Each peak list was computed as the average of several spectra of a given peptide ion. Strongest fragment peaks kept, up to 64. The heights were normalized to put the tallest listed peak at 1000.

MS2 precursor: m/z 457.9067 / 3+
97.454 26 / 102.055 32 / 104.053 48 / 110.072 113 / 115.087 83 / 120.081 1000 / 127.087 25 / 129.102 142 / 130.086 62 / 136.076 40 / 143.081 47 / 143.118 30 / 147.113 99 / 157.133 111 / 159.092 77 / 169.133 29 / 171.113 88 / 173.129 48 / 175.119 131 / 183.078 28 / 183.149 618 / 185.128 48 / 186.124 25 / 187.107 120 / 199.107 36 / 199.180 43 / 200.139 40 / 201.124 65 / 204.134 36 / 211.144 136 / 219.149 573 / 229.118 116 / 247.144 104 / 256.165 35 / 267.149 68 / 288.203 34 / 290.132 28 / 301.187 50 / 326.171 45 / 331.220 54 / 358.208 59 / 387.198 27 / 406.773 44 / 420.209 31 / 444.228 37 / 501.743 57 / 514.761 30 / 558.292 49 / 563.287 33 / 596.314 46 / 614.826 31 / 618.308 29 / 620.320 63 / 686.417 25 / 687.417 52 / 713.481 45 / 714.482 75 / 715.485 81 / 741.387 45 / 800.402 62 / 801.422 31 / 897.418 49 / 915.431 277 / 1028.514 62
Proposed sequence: FVPIN(deam)GFHTGPGK
Probability correct: 99%
Modifications: deamidation on N5
Chemical formula: C65H94N16O17
Calculated monoisotopic mass: 1370.6983 Da
Intensity explained: 67%
Backbone bonds with an ion: 9 of 12
Protein match: Putative xanthine dehydrogenase FAD-binding subunit XdhB (xdhB, Q46800)
Protein positions: 145-157
Species: Escherichia coli
Peaks accounted for: 147.113 -> y1, 204.134 -> y2, 301.187 -> y3, 358.208 -> y4, 596.314 -> y6, 800.402 -> y8, 915.431 -> y9, 1028.514 -> y10, 514.761 -> y10++, 563.287 -> y11++, 247.144 -> b2, 129.102 -> y1-H2O, 130.086 -> y1-NH3, 186.124 -> y2-H2O, 187.107 -> y2-NH3, 897.418 -> y9-H2O, 219.149 -> a2, 183.149 -> PI-CO internal, 201.124 -> IN(deam)-CO internal, 211.144 -> PI internal, 229.118 -> IN(deam) internal, 326.171 -> PIN(deam) internal, 110.072 -> Imm-H, 120.081 -> Imm-F

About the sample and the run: Derived from Escherichia coli. Spectra were acquired by HCD fragmentation.